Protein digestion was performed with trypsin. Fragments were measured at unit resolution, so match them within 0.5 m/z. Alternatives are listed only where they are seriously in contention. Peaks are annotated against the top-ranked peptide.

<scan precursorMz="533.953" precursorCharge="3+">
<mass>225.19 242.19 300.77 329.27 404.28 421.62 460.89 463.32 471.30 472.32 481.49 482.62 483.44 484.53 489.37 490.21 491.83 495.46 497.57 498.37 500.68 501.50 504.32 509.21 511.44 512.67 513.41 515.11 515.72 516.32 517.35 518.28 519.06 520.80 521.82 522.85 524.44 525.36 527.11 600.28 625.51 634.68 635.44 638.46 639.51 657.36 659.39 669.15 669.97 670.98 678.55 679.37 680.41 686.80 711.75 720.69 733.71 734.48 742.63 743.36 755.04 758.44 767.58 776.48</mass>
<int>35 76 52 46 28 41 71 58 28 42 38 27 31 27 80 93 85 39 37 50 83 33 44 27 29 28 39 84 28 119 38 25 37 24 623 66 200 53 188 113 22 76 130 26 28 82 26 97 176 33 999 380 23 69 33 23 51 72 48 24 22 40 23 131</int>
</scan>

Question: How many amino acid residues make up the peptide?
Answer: A total of 15 residues.

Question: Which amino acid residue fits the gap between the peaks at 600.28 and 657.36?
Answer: Delta = 57.08; match: glycine (G) (residue mass 57.02).

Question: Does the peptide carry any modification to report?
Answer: The answer is no.

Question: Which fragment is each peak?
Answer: 404.28 y4, 491.83 b9-18^2, 500.68 b9^2, 600.28 y6, 657.36 y7, 669.15 b13-18^2, 758.44 y8

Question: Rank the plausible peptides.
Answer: NLKEQQTTGPVASAR - secure

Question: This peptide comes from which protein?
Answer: Protein kinase domain-containing protein (A0A8W8J4P3), residues 73 to 87; number of other genes with the same peptide: 1.

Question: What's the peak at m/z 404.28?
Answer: What appears at m/z 404.28 is y4, namely the last 4 residues (ASAR), charge 1+.

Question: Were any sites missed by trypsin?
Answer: Total missed: 1 (after K3).

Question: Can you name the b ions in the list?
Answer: b9.